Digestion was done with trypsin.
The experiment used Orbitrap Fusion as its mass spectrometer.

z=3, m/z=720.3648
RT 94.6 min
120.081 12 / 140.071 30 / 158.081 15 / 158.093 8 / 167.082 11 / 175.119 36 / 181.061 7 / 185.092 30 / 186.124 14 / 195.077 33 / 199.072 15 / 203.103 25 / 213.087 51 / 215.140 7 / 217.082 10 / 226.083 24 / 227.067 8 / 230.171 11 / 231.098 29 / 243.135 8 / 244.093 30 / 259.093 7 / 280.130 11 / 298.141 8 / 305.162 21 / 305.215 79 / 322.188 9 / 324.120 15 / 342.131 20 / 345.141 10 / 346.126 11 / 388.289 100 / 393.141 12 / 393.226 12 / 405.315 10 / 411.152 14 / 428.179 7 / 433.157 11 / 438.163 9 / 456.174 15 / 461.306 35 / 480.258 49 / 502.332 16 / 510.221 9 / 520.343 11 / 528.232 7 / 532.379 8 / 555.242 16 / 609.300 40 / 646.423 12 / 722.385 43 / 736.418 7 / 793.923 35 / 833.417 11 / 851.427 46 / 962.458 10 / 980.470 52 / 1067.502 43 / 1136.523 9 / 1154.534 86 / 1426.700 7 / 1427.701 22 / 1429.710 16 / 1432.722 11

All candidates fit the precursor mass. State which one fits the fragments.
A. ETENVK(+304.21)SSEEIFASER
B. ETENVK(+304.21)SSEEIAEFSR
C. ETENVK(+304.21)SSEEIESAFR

ETENVK(+304.21)SSEEIESAFR (C). How many b and y ions does each candidate match? 9 for A, 9 for B and 12 for C.

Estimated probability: 99%
What each peak is: 1154.53: y10, 305.22: cleaved tag, 980.47: y8, 213.09: b2-H2O, 480.26: y4, 851.43: y7, 722.39: y6, 1067.50: y9, 609.30: y5, 175.12: y1, 793.92: y11++, 244.09: int(EN), 231.10: b2, 203.10: a2, 226.08: int(EN-H2O), 305.16: y2-NH3, 342.13: b3-H2O, 502.33: int(K(+304.21)S-H2O), 555.24: b5-H2O, 199.07: int(SE-H2O), 456.17: b4-H2O, 646.42: int(NVK(+304.21)), 393.23: y3, 120.08: imm F, 433.16: int(SSEE), 346.13: int(SEE), 520.34: int(K(+304.21)S), 833.42: y7-H2O, 345.14: int(TEN), 962.46: y8-H2O, 217.08: int(SE), 1136.52: y10-H2O, 322.19: y2, 243.14: int(EI), 532.38: int(VK(+304.21)), 158.09: y1-NH3, 736.42: int(K(+304.21)SSE), 259.09: int(EE), 215.14: int(EI-CO)